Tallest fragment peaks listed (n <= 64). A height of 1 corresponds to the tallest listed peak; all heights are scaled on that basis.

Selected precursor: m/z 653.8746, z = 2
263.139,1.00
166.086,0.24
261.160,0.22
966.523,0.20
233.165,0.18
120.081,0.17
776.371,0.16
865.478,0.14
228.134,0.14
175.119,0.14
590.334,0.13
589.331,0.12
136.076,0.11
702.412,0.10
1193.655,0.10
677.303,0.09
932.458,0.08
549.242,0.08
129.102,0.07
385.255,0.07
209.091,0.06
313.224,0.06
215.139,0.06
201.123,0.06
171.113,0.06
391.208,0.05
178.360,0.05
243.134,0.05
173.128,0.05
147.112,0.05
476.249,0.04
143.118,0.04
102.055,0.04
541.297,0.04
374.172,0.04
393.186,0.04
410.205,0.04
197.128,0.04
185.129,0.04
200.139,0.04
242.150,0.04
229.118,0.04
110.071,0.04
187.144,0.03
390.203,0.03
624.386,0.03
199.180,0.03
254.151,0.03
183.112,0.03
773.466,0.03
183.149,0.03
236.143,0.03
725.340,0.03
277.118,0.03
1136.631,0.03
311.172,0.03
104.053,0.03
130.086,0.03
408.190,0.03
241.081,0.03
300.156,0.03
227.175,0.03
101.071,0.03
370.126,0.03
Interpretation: IGGLTYLLEATR
Confidence: near certain
Modifications: none | Molecular formula: C59H99N15O18 | Theoretical neutral mass: 1305.7293 Da | Mass error: +4.1 ppm | Share of listed intensity explained: 25% | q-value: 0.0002 | Taxon: Vibrio cholerae | Observed mass: 1305.735 Da
Explained peaks: {"Imm-E": 102.055, "Imm-Y": 136.076, "a2": 143.118, "b2": 171.113, "y1": 175.119, "a3": 200.139, "b3": 228.134, "y4": 476.249, "y5": 589.331, "y6": 702.412, "y7": 865.478, "y8": 966.523, "y10": 1136.631, "y11": 1193.655}

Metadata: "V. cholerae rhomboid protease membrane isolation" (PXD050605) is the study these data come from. Sample origin: Vibrio cholerae O1 biovar El Tor str. N16961. Experimental condition: strain: N16961; material: membrane fraction; fraction: gel band 10. The protease here was trypsin. Note that the instrument was Orbitrap Fusion Lumos.